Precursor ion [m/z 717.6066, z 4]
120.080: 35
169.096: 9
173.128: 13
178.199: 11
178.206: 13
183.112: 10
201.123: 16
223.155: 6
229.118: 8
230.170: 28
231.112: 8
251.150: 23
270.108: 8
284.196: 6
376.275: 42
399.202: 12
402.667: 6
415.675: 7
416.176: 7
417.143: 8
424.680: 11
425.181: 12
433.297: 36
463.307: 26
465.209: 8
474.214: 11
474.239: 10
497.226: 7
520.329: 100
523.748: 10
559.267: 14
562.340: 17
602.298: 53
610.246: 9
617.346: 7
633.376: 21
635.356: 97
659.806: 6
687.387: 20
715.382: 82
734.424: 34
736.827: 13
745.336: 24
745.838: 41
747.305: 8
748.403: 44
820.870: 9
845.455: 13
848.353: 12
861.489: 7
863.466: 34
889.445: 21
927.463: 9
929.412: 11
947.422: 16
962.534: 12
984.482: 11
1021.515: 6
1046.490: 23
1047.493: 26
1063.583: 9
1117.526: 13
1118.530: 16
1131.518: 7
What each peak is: y1 (376.275), y2 (463.307), y3 (520.329), y4 (635.356), y5 (734.424), y6 (863.466), y7 (962.534), y8 (1063.583), b2 (251.150), b5 (610.246), b6 (747.305), b7 (848.353), b7(2+) (424.680), b8 (947.422), b8(2+) (474.214), b9 (1046.490), b9(2+) (523.748), b10 (1117.526), b10(2+) (559.267), b12(2+) (659.806), b14(2+) (745.336), b14(3+) (497.226), y4-18 (617.346), y6-18 (845.455), b7-18(2+) (415.675), b8-18 (929.412), b8-18(2+) (465.209), b14-17(2+) (736.827), b16-17(2+) (820.870), a2 (223.155), PA internal (169.096), TV-28 internal (173.128), TV-18 internal (183.112), TV internal (201.123), VE internal (229.118), Imm-F (120.080), intact tag (230.170), b14(2+) 13C (745.838), b9 13C (1047.493), b10 13C (1118.530)
Ranking:
- LHDEDHTVVASNNGPAFTVEVDGSK[TMT6plex] (confidence 99%)
Mods: a TMT 6/10/11-plex tag on K25
Elemental formula: C120[13C]4H192N33[15N]O44
Theoretical neutral mass: 2866.3936 Da
Organism: Mus musculus
Stretches of unproven order: L1-H2, D3-D5, S11-N12, N13-G14, P15-F17

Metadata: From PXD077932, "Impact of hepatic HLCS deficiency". Derived from Mus musculus. Sample conditions: run type: fraction series; material: liver; genotype: Hlcs floxed; time: 24 h fasted; tmt mix: eGFP-injected control and iCre-injected Hlcs liver knockout; fraction: 24. Digested with trypsin. Mass spectrometer: Orbitrap Fusion Lumos. Fragmentation method: HCD.